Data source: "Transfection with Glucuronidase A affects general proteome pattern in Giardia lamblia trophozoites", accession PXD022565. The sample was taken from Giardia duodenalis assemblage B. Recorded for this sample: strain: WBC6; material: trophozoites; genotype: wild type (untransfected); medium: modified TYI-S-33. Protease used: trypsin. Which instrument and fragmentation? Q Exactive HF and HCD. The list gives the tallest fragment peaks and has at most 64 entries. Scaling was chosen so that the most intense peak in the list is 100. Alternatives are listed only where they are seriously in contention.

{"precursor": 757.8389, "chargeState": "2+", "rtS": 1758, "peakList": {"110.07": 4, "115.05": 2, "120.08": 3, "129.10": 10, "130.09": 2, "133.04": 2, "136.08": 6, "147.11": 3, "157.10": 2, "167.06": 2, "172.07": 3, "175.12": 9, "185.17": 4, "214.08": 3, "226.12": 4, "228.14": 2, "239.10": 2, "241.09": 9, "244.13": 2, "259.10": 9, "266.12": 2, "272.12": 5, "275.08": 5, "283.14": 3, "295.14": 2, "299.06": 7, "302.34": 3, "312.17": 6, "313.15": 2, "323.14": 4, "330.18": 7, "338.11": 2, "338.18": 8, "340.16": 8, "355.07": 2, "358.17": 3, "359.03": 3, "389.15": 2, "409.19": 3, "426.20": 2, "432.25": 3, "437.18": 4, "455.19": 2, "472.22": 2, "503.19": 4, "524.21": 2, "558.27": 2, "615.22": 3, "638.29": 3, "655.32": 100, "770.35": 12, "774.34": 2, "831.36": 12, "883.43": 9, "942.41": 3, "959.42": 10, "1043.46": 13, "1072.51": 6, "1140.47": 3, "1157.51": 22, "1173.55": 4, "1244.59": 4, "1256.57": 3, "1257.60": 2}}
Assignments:
115.05  b2
133.04  immonium C(cam)
136.08  immonium Y
172.07  b3
175.12  y1
226.12  int GSV-H2O
241.09  b4-H2O
244.13  int GSV
259.10  b4
275.08  int NC[+57.0215]
330.18  a5
338.18  y2
340.16  b5-H2O
358.17  b5
389.15  int C[+57.0215]LD
455.19  b6-NH3
472.22  b6
558.27  y4
615.22  b7-NH3
638.29  y5-NH3
655.32  y5
770.35  y6
883.43  y7
1043.46  y8
1157.51  y9
1256.57  y10
Proposed peptide: GGGSVNC[+57.0215]LDPGYYR
Probability: 0.99
Runners-up: none in contention
Taxon: Giardia duodenalis
Precursor neutral mass: 1513.663 Da
Order taken from the database: G11-Y12
Probably co-isolated: DGVATLQGGSYEYR (2+), giving b3 272.12, y6 774.34, y7 831.36, y8 959.42, y9 1072.51, y10 1173.55, y11 1244.59